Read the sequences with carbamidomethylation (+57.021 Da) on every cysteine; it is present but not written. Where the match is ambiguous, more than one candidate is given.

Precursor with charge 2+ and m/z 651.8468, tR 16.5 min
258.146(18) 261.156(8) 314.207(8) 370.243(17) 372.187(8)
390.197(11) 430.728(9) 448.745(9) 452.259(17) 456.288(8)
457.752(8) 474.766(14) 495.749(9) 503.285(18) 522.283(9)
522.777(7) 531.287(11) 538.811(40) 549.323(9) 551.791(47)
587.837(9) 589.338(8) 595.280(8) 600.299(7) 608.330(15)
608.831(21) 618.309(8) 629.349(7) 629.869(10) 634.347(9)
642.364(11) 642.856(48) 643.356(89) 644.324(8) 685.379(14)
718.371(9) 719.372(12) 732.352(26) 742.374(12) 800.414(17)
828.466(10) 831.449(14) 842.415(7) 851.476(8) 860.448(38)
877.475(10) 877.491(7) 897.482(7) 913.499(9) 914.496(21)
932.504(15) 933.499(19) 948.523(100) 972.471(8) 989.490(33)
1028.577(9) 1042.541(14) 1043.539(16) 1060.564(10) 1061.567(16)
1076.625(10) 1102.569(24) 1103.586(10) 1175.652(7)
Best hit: SLLEKNDIENK
Confidence: 99%
Mods: none
Molecular formula: C55H95N15O21
Bond coverage: 9 of 10
Precursor neutral mass: 1301.679 Da
Peak labels:
* 261.156 = y2
* 314.207 = b3
* 372.187 = y3-18
* 390.197 = y3
* 430.728 = y7^2+
* 448.745 = b8-17^2+
* 503.285 = y4
* 551.791 = y9^2+
* 600.299 = y5-18
* 608.330 = y10^2+
* 608.831 = y10^2+ M+1
* 618.309 = y5
* 732.352 = y6
* 800.414 = b7
* 860.448 = y7
* 913.499 = b8
* 972.471 = y8-17
* 989.490 = y8
* 1042.541 = b9
* 1043.539 = b9 M+1
* 1102.569 = y9
Probable co-eluting peptide: KLQTIENSIQK (2+), giving b3 370.243, y6 718.371, b8 914.496, y8 932.504, y9 1060.564

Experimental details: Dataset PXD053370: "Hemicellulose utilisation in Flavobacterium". The sample was obtained from Flavobacterium sp. F52. Conditions of this sample: strain: DSM2064 (UW101); material: whole cells; medium: minimal A medium with xyloglucan. The protease here was trypsin. The measurements were made on Orbitrap Fusion.